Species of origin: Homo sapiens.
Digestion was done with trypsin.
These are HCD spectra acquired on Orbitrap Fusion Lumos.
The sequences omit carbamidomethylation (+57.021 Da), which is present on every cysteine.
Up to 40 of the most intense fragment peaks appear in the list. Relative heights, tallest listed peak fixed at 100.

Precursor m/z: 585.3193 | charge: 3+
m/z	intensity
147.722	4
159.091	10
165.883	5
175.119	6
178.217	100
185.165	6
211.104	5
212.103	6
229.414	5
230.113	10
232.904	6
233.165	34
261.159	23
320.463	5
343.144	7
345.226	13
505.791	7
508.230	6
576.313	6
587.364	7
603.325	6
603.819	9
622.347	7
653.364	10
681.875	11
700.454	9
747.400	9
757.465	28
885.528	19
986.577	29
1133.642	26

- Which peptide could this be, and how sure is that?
  * LFMTQFTQGLK(+114.04)GLR [99%]

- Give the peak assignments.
  233.165: a_2; 986.577: y_8; 757.465: y_6; 1133.642: y_9; 261.159: b_2; 885.528: y_7; 345.226: y_3; 681.875: y_11^2; 230.113: internal-TQ; 700.454: y_5; 747.400: y_12^2; 587.364: y_4; 622.347: y_10-H2O^2; 175.119: y_1; 212.103: internal-TQ-H2O

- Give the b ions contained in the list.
  b2.

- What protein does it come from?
  Protein PRR14L (PRR14L, Q5THK1), residues 1851 to 1864.

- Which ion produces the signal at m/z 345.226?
  The peak at m/z 345.226 belongs to y_3, i.e. the last 3 residues (GLR), charge 1+.